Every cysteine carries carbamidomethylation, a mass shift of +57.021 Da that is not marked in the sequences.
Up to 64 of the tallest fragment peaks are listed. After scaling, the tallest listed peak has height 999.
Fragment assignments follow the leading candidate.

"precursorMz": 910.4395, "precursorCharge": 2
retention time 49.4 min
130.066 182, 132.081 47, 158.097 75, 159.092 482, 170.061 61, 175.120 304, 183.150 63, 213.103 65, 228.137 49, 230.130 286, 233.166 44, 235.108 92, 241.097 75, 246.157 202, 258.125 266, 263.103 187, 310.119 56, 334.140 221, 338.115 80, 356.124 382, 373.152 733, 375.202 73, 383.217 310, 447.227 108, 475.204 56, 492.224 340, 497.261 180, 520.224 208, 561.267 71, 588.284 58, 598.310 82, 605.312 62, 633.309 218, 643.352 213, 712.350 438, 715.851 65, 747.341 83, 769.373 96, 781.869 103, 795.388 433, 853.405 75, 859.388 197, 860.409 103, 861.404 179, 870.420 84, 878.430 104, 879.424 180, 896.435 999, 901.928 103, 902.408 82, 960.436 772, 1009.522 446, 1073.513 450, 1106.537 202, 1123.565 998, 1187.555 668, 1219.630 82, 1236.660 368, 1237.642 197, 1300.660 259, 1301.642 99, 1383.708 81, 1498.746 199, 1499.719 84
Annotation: 896.435 y8-CH4SO | 1123.565 y10-CH4SO | 960.436 y8 | 373.152 b3 | 1187.555 y10 | 159.092 imm. W | 1073.513 y9 | 1009.522 y9-CH4SO | 712.350 y6 | 795.388 y7-CH4SO | 492.224 a4 | 383.217 y3 | 175.120 y1 | 230.130 a2 | 258.125 b2 | 1300.660 y11 | 334.140 internal ADF | 633.309 b5 | 520.224 b4 | 246.157 y2 | 1498.746 y13-CH4SO | 859.388 y7 | 263.103 internal DF | 497.261 y4 | 447.227 internal ADFL | 878.430 parent-CH4SO 2+ | 901.928 parent-NH3 2+ | 781.869 y13 2+ | 235.108 internal DF-CO | 747.341 b6 | 598.310 y5 | 375.202 internal FLN | 715.851 y12-NH3 2+ | 605.312 a5 | 228.137 internal LN
Putative IDs:
  WADFLNLTM[Oxidation]NTNHAR - 99%
Elemental formula: C79H118N24O24S; Mass error: +9.5 ppm; Cleavages seen: 13 of 14; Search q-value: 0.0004; Protein: Large ribosomal subunit protein uL13 (rpl13a, Q553M7); Location: 54-68; Taxon: Dictyostelium discoideum; Order taken from the database: W1-A2

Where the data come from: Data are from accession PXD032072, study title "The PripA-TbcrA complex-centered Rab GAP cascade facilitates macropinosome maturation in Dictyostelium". The origin of the sample is Dictyostelium discoideum. Digestion enzyme: trypsin. Instrument and fragmentation method: Q Exactive, HCD.